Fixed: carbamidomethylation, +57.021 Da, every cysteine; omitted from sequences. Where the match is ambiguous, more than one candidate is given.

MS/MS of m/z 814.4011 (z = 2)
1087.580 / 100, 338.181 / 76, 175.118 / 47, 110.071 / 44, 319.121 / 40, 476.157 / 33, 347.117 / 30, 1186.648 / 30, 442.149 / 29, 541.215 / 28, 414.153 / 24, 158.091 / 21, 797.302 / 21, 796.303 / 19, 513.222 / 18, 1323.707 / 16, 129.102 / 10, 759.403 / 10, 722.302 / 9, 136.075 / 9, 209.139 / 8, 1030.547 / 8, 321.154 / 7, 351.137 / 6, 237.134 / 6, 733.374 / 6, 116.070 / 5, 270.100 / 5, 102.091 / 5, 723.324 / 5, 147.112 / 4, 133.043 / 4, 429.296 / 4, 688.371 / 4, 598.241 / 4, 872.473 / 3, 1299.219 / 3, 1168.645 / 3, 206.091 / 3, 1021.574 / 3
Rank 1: GSCHVGGTIATNAGGLR [0.90]
Intensity explained: 56% | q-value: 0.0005 | Protein match: D-2-hydroxyglutarate dehydrogenase, mitochondrial (DASC09_017590, A0AAV5QI79) | Protein positions: 199-215 | Observed mass: 1626.788 Da
Assigned peaks: 110.071 Imm-H, 133.043 Imm-C(cam), 158.091 y(1)-NH3+, 175.118 y(1)+, 209.139 int HV-CO, 237.134 int HV, 414.153 a(4)+, 442.149 b(4)+, 513.222 a(5)+, 541.215 b(5)+, 598.241 b(6)+, 688.371 y(7)+, 759.403 y(8)+, 1087.580 y(12)+, 1168.645 y(13)-H2O+, 1186.648 y(13)+, 1323.707 y(14)+

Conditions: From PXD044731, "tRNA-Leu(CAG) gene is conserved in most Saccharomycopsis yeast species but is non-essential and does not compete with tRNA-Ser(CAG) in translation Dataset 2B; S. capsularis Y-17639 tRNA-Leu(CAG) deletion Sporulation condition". organism=Saccharomycopsis capsularis. Cells scraped from YM agar after 24 days; Preomics iST lysis, LysC/trypsin digestion, optional iST fractionation; C18 nanoLC (60 or 180 min gradient) on Q Exactive, data-dependent top-12 HCD. Conditions of this sample: strain: NRRL Y-17639; genotype: tRNA-Leu(CAG) deletion; material: cells; treatment: sporulation condition; medium: YM agar; time: 24 days at 25 °C. The digestion used trypsin. For these measurements the instrument was Q Exactive. These are deconvoluted peaks, so an ion of higher charge, the precursor included, can appear at its 1+ m/z.